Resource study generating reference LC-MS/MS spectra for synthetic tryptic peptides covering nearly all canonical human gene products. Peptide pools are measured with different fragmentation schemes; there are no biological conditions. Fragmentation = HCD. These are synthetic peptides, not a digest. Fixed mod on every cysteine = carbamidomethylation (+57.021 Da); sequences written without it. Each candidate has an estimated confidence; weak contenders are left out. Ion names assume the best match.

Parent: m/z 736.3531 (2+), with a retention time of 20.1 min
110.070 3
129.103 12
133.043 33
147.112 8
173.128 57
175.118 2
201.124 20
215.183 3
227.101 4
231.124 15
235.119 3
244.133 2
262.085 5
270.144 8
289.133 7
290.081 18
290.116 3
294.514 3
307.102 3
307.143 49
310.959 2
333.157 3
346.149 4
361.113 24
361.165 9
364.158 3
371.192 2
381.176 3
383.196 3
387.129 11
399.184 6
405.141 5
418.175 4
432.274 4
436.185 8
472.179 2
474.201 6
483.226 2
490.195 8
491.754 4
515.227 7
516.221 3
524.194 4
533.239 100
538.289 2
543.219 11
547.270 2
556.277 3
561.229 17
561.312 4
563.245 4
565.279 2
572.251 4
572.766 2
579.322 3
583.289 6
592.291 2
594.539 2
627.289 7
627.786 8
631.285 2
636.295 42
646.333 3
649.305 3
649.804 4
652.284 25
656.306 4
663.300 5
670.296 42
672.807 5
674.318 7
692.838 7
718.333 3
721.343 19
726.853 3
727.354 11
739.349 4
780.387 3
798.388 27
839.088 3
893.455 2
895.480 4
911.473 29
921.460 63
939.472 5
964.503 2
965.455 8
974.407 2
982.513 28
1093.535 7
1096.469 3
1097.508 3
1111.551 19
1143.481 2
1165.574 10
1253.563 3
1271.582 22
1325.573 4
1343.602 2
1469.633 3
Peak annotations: y_1 +K = 147.112 | y_2 +C = 307.143 | y_3 +E = 436.185 | y_4 +P = 533.239 | y_5 +H = 670.296 | y_6 +K = 798.388 | y_7 +L = 911.473 | y_8 +A = 982.513 | y_8^2 = 491.754 | y_9 +E = 1111.551 | y_9^2 = 556.277 | y_10 +C = 1271.582 | y_10^2 = 636.295 | y_11^2 +L = 692.838 | b_2 +SL = 201.124 | b_4 +CE = 490.195 | b_5 +A = 561.229 | b_6 +L = 674.318 | b_8 +KH = 939.472 | b_10 +PE = 1165.574 | b_10^2 = 583.289 | b_11^2 +C = 663.300 | y_1-H2O = 129.103 | y_2-H2O = 289.133 | y_2-NH3 = 290.116 | y_3-H2O = 418.175 | y_4-H2O = 515.227 | y_5-H2O = 652.284 | y_6-H2O = 780.387 | y_7-H2O = 893.455 | y_8-H2O = 964.503 | y_9-H2O = 1093.535 | y_9-H2O^2 = 547.270 | y_10-H2O = 1253.563 | y_10-H2O^2 = 627.289 | y_10-NH3^2 = 627.786 | b_4-H2O = 472.179 | b_5-H2O = 543.219 | b_6-H2O = 656.306 | b_8-H2O = 921.460 | a_2 = 173.128 | a_3 = 333.157 | p-H2O^2 = 727.354 | int(PE) = 227.101 | int(HP) = 235.119 | int(CE-CO) = 262.085 | int(CE) = 290.081 | int(HPE-H2O) = 346.149 | int(HPE) = 364.158 | int(PEC) = 387.129 | int(LCEA) = 474.201 | int(HPEC) = 524.194 | Imm-H = 110.070 | Imm-C(cam) = 133.043
Putative peptide: SLCEALKHPECK
Estimated probability: 99%
Formula: C61H102N18O20S2 | Calculated monoisotopic mass: 1470.6959 Da | Precursor mass error: -2.9 ppm | Bonds covered: 11 of 11 | Precursor neutral mass: 1470.692 Da | Residues whose order the peaks leave open: none